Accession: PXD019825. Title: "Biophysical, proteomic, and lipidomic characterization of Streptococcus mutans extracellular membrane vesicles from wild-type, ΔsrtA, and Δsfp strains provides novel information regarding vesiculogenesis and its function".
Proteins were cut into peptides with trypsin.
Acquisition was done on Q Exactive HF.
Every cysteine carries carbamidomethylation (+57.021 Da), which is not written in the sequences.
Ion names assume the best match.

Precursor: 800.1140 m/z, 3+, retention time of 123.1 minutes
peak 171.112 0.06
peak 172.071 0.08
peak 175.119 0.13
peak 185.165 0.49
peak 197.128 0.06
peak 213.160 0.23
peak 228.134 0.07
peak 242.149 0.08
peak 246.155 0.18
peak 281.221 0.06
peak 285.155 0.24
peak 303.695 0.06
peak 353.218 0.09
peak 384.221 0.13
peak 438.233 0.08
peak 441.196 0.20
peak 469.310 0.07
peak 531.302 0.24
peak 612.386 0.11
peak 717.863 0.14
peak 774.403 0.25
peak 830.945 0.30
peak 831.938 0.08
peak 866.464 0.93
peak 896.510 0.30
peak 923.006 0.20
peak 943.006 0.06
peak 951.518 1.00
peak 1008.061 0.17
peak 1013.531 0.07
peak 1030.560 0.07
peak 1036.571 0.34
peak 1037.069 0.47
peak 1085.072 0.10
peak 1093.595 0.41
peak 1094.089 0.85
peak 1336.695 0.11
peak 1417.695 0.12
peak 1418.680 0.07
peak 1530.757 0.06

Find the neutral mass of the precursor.
The expression (m/z − 1.00728) × 3 evaluates to 2397.320 Da.

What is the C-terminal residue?
Arginine [R].

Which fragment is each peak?
175.119 = y1 +R; 246.155 = y2 +A; 531.302 = y4 +RE; 1030.560 = y9; 717.863 = y13(2+); 774.403 = y14(2+) +I; 830.945 = y15(2+) +I; 866.464 = y16(2+) +A; 923.006 = y17(2+) +I; 951.518 = y18(2+) +G; 1008.061 = y19(2+) +L; 1036.571 = y20(2+) +G; 1093.595 = y21(2+) +N; 213.160 = b2 +VL; 384.221 = b4 +NG; 1013.531 = y9-NH3; 1417.695 = y13-NH3; 943.006 = y18-NH3(2+); 1085.072 = y21-NH3(2+); 185.165 = a2; 171.112 = internal GL; 172.071 = internal NG; 228.134 = internal LN; 242.149 = internal GIA; 285.155 = internal LNG; 1037.069 = y20(2+) 13C; 1094.089 = y21(2+) 13C

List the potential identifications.
VLNGLGIAIISTSEGLLTDREAR
Reliability: 99%
Competing matches: n/a

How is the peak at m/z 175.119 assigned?
The identity of the m/z 175.119 peak is y1: the last residue (R), charge 1+.

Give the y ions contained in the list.
y1, y2, y4, y9, y13, y14, y15, y16, y17, y18, y19, y20 and y21.

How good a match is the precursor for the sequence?
The calculated m/z comes out at 800.1149, for an error of -1.1 ppm.

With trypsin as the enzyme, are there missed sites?
1 altogether: after R20.